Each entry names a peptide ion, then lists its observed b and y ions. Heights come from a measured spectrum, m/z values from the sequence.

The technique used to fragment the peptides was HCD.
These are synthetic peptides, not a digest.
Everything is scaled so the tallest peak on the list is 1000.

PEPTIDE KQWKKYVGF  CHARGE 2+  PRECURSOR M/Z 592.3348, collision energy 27
166.086, 313 y1
223.108, 295 y2
257.161, 163 b2
322.176, 101 y3
431.750, 122 b6(2+)
443.240, 165 b3
481.285, 1000 b7(2+)
509.795, 538 b8(2+)
528.287, 476 y8(2+)
571.335, 170 b4
613.334, 269 y5
699.430, 111 b5
741.429, 329 y6
862.493, 185 b6
927.509, 727 y7
961.562, 226 b7
1055.567, 334 y8

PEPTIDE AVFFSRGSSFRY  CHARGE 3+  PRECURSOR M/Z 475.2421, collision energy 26
171.113, 68 b2
182.081, 91 y1
318.181, 6 b3
436.722, 3 y7(2+)
480.238, 74 y8(2+)
485.251, 2 y3
553.773, 214 y9(2+)
572.283, 2 y4
627.307, 1000 y10(2+)
676.841, 27 y11(2+)
716.336, 6 y6

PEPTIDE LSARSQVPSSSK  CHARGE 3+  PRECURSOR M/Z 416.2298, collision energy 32
147.113, 182 y1
201.123, 65 b2
234.145, 63 y2
253.134, 145 y5(2+)
258.150, 22 b5(2+)
321.177, 96 y3
322.180, 34 b6(2+)
408.209, 119 y4
505.262, 568 y5
507.272, 44 b10(2+)
523.783, 251 y10(2+)
567.299, 1000 y11(2+)
643.352, 279 b6
742.421, 65 b7

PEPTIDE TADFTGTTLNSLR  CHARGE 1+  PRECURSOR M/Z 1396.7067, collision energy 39
173.092, 169 b2
175.119, 1000 y1
288.119, 716 b3
288.203, 187 y2
375.235, 178 y3
435.187, 107 b4
489.278, 122 y4
536.235, 47 b5
593.257, 60 b6
602.362, 60 y5
703.410, 63 y6
861.479, 40 y8
1109.595, 162 y10

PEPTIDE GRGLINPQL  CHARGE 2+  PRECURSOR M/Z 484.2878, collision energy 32
132.102, 27 y1
214.130, 16 b2
249.163, 6 b5(2+)
260.160, 24 y2
271.151, 5 b3
306.185, 22 b6(2+)
354.711, 57 b7(2+)
357.213, 124 y3
384.235, 51 b4
418.741, 4 b8(2+)
471.256, 7 y4
497.319, 173 b5
611.362, 1000 b6
708.415, 8 b7
836.474, 55 b8